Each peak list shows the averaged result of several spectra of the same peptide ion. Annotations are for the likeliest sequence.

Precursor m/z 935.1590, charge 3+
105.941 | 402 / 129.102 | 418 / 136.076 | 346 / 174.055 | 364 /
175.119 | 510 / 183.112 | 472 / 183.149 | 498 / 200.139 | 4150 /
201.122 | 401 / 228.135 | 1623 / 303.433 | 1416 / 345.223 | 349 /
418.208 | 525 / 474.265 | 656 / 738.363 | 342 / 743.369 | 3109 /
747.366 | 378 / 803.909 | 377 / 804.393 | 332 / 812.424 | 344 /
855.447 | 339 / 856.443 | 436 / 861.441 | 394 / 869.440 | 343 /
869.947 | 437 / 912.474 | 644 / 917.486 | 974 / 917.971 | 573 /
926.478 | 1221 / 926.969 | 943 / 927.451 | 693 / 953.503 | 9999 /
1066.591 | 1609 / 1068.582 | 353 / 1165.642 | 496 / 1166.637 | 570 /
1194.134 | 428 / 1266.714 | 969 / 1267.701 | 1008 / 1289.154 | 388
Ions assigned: 175.119 y1; 345.223 y3; 474.265 y4; 743.369 y7; 856.443 y8; 953.503 y9; 1066.591 y10; 1165.642 y11; 1266.714 y12; 228.135 b2; 418.208 b3; 869.440 b15++; 917.486 b16-NH3++; 200.139 a2; 183.112 internal TV-H2O; 201.122 internal TV; 136.076 imm(Y); 869.947 b15++ M+1; 1166.637 y11 M+1; 1267.701 y12 M+1
Rank 1: NIW[+3.9949]TNEKYDKAGITVLPIPGDELGR (probable, 90%)
Elemental formula: C125H199N33O40; Calculated mass: 2802.4552 Da; Explained intensity: 73%; Order taken from the database: N1-I2, T4-I13, P19-D21, L23-G24

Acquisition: organism=Escherichia coli. The peptide ions were fragmented by HCD.